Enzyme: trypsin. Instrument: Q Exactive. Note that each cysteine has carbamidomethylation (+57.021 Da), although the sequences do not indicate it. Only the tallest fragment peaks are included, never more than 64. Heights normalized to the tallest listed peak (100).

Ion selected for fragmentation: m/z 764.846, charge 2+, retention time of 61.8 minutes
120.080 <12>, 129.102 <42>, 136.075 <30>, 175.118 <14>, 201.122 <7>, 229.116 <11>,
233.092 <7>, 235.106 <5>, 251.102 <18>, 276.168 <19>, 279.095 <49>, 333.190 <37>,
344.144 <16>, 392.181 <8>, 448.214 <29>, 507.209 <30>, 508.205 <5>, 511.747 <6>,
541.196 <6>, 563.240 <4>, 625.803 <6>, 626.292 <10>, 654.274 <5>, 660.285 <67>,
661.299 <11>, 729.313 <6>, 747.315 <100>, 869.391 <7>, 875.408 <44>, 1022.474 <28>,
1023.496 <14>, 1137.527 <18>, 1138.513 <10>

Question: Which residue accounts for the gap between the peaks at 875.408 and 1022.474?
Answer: The spacing comes out at 147.066. That corresponds to phenylalanine (F), residue mass 147.068.

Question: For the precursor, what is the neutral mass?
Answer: In daltons, 1527.677, from (m/z − 1.00728) × 2.

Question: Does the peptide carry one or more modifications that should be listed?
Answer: Negative.

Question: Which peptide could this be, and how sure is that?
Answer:
* YDLDFKSPDDASR	almost certain

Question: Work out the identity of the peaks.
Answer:
120.080  imm(F)
136.075  imm(Y)
175.118  y1+
201.122  int(DL-CO)
229.116  int(DL)
251.102  a2+
276.168  int(FK)
279.095  b2+
333.190  y3+
344.144  int(DLD)
392.181  b3+
448.214  y4+
507.209  b4+
511.747  y9++
563.240  y5+
625.803  y11++
654.274  b5+
660.285  y6+
729.313  y7-H2O+
747.315  y7+
869.391  b7+
875.408  y8+
1022.474  y9+
1137.527  y10+